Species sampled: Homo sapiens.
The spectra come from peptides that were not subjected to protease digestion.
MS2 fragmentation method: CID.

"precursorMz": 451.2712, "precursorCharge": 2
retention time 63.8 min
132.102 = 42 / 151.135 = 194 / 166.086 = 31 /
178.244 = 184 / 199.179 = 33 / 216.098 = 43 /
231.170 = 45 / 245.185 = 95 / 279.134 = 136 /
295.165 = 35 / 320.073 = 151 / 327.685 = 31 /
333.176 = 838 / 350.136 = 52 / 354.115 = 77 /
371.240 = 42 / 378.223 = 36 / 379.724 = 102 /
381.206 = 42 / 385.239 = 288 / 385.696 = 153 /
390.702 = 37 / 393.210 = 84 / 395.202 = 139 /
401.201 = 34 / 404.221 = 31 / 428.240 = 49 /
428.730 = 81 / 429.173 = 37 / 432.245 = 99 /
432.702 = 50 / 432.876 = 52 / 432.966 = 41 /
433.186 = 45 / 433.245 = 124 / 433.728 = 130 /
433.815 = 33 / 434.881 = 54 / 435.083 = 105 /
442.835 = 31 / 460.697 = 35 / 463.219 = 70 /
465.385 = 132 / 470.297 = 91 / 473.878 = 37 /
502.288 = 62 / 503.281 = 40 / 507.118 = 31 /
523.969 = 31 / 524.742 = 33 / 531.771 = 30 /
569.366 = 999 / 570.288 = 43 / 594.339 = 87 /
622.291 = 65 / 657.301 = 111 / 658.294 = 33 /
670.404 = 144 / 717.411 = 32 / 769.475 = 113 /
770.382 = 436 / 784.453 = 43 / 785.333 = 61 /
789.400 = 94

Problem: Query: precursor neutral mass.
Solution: Using (m/z − 1.00728) × 2, the mass is 900.528 Da.

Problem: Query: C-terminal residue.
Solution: V, valine.

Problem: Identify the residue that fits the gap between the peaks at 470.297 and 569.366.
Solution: It works out to 99.069, which fits valine (V) (residue mass 99.068).

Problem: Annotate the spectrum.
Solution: 333.176 y3 +TNV; 432.245 y4 +V; 503.281 y5 +A; 717.411 y7 +LT; 470.297 b5; 569.366 b6 +V; 784.453 b8 +TN

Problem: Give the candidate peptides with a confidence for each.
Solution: ALLTAVTNV - 99%